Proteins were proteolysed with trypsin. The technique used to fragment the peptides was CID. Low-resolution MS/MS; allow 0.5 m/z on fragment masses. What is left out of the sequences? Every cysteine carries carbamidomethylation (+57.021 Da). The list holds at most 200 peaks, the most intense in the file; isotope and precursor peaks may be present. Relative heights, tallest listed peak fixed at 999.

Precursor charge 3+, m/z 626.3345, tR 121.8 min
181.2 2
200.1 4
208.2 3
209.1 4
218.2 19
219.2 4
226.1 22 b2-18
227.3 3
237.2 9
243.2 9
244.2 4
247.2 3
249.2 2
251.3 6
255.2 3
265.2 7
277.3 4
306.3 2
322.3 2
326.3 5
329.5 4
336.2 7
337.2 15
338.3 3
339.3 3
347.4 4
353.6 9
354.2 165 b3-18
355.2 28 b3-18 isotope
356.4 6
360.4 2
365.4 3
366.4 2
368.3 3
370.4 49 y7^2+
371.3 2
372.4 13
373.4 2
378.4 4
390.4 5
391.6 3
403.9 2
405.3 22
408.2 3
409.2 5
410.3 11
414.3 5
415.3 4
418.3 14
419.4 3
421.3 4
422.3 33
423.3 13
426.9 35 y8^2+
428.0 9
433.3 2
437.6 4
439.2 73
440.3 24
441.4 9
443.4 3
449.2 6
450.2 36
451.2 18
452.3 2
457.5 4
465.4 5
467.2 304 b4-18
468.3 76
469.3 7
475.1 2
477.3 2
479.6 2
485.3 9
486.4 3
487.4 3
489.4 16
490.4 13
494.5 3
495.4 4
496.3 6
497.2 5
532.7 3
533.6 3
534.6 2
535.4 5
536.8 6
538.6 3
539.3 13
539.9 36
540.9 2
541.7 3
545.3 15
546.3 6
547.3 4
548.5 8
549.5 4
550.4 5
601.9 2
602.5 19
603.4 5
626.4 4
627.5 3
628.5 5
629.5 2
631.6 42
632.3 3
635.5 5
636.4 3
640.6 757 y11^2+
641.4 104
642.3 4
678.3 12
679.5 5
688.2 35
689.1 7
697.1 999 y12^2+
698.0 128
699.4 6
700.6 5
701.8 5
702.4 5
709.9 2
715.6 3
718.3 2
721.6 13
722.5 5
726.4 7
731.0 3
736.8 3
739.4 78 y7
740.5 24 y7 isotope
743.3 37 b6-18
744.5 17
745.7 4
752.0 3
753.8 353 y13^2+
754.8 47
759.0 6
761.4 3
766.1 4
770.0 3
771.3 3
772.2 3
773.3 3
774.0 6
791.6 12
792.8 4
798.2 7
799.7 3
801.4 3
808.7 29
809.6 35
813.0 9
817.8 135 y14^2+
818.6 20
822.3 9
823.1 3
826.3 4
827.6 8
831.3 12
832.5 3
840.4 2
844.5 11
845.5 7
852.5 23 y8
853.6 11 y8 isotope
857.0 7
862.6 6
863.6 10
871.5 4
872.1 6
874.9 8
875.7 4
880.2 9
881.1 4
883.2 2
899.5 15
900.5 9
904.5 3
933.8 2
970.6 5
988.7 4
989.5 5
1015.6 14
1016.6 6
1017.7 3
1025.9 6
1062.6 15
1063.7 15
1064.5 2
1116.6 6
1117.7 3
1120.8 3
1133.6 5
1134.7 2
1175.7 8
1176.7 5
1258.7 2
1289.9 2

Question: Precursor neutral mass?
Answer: Neutral mass = 3 × (m/z − 1.00728) = 1875.982 Da.

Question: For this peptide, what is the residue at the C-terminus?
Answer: K, that is, lysine.

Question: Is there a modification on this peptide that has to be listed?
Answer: No, none to report.

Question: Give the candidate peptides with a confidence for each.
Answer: {"ENQILYTYLHLAAEAK": "high"}

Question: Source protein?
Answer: Alanine dehydrogenase (B9G79_06870, A0A1Z3N754, Bdellovibrio bacteriovorus), residues 87 to 102 (other genes whose proteins hold it: 1).

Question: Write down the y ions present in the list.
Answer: y7, y8, y11, y12, y13 and y14.